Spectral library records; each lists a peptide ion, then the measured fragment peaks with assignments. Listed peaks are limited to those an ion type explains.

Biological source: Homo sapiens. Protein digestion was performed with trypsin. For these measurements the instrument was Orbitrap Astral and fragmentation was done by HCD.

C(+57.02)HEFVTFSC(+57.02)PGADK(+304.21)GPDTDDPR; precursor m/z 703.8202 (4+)
120.080 267 immonium F
155.080 30 int. PG
175.119 97 y1
226.118 36 int. PGA
254.160 39 y2-H2O
255.144 55 y2-NH3
272.171 999 y2
298.096 96 b2
305.216 35 whole tag
341.145 29 int. PGAD
427.137 110 b3
496.187 23 int. TFSC(+57.02)
546.210 33 a4
548.331 33 int. DK(+304.21)
548.941 29 y13 3+
574.207 139 b4
603.278 26 y5
645.277 29 a5
652.839 31 y9 2+
661.765 21 b11 2+
666.642 21 b15 3+
673.275 62 b5
710.352 38 y10 2+
746.327 23 a6
756.312 101 b6-H2O
774.325 120 b6
822.910 130 y13 2+
830.471 32 int. PGADK(+304.21)G
903.378 30 b7-H2O
921.389 30 b7
970.948 24 b14 2+
Estimated confidence: 99%